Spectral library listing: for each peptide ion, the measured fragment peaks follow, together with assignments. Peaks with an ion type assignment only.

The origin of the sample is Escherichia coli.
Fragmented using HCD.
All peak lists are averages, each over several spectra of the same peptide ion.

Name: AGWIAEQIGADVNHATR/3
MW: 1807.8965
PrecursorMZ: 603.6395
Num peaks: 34
129.07 10 b2+
143.12 5 internal-IG-CO
157.13 32 internal-IA-CO
158.09 3 y1-NH3+
159.09 100 imm. W
171.11 5 internal-IG
173.09 7 internal-AT
175.12 19 y1+
185.13 25 internal-IA
201.09 14 internal-AE
240.10 10 internal-EQ-H2O
244.11 14 internal-GW
258.11 13 internal-EQ
276.17 6 y2+
314.17 10 internal-IAE
315.14 37 b3+
347.20 8 y3+
349.19 3 y6++
406.70 3 y7++
470.73 14 y9++
484.26 10 y4+
527.27 9 y10++
582.30 8 y11-H2O++
582.79 13 y11-NH3++
598.30 12 y5+
646.82 5 y12-H2O++
647.33 5 y12-H2O++ isotope
691.34 9 y13++
697.38 16 y6+
812.40 14 y7+
883.44 9 y8+
923.44 3 y9-NH3+
940.46 62 y9+
1053.55 21 y10+
Match confidence: 99%

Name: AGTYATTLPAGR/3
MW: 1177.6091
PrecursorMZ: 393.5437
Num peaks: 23
86.10 100 imm. L/I
101.07 46 a2+
129.07 8 b2+
136.08 74 imm. Y
141.10 7 internal-PA-CO
158.09 10 y1-NH3+
169.10 7 internal-PA
175.12 56 y1+
200.62 14 y4++
203.10 6 internal-TT
212.10 5 b3-H2O+
226.12 5 internal-PAG
230.11 5 b3+
232.14 5 y2+
235.11 8 internal-YA
237.12 7 internal-TY-CO
247.11 21 internal-TY-H2O
265.12 5 internal-TY
303.18 20 y3+
375.17 7 b4-H2O+
382.22 5 y4-H2O+
383.20 6 y4-NH3+
400.23 85 y4+
Match confidence: 99%